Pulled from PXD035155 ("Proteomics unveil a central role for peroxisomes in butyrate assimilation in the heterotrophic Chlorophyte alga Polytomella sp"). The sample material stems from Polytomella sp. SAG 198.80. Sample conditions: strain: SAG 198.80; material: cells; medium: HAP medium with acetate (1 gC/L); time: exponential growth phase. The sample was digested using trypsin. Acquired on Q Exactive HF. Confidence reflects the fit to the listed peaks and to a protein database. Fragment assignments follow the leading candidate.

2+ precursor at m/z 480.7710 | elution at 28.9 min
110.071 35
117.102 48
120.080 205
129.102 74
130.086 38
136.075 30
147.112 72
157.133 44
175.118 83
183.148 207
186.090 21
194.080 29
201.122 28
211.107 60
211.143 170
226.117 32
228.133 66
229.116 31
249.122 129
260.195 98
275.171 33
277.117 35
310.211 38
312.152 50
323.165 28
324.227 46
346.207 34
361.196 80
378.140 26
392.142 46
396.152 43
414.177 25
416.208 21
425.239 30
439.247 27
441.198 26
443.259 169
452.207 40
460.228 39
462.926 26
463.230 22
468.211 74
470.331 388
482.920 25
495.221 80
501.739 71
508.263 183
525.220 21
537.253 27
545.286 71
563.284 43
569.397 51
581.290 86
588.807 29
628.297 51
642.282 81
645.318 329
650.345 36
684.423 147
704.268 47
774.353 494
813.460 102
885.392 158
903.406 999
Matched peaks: 147.112 -> y1, 260.195 -> y2, 470.331 -> y4, 569.397 -> y5, 684.423 -> y6, 813.460 -> y7, 277.117 -> b2, 392.142 -> b3, 129.102 -> y1-H2O, 130.086 -> y1-NH3, 249.122 -> a2, 310.211 -> internal-VPL, 312.152 -> internal-DVP, 324.227 -> internal-PLI, 425.239 -> internal-DVPL, 441.198 -> internal-EDVP, 120.080 -> imm F
Proposed peptide: FEDVPLIK, almost certain, 99%
Modified residues: none
Formula: C46H73N9O13
Calculated mass: 959.5328 Da
Bond coverage: 6 of 7
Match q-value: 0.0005
Protein: Saposin B-type domain-containing protein (PPAR00522_LOCUS1324, A0A7S0Y9Y7)
Residues: 41-48
Neutral mass: 959.527 Da
Stretches of unproven order: P5-L6